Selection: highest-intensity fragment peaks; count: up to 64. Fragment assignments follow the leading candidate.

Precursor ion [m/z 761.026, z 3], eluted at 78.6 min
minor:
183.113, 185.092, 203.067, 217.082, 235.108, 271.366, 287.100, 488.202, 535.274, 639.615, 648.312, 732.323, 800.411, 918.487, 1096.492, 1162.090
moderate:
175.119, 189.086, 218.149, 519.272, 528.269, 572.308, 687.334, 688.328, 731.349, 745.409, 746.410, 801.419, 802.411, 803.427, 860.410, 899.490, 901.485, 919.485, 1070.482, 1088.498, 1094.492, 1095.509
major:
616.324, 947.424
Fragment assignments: y1 at 175.119, internal SE-CO at 189.086, internal SE at 217.082, internal FS at 235.108, y5 at 519.272, y6 at 616.324, y7 at 731.349, y9 at 947.424, b10-H2O at 1070.482, b10 at 1088.498, y10 at 1094.492
Possible identities: {"LKQGDMDQATVFSEDPAAMAR": "90%"}
Mods: none
Explained intensity: 47%
Backbone bonds with an ion: 7 of 20
Protein match: 1-(5-phosphoribosyl)-5-[(5-phosphoribosylamino)methylideneamino] imidazole-4-carboxamide isomerase (hisA, Q1LIB1)
Residues: 17-37
Protein's organism: Cupriavidus metallidurans
Stretches of unproven order: L1-T10, S13-E14, A17-A20

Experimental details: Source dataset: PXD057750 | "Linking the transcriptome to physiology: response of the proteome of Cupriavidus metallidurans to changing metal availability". This sample is of Cupriavidus metallidurans CH34 origin. Experimental condition: medium: Tris-buffered mineral salt medium with sodium gluconate. The sample was digested using trypsin. How were the spectra acquired? On Orbitrap Exploris 480, using HCD.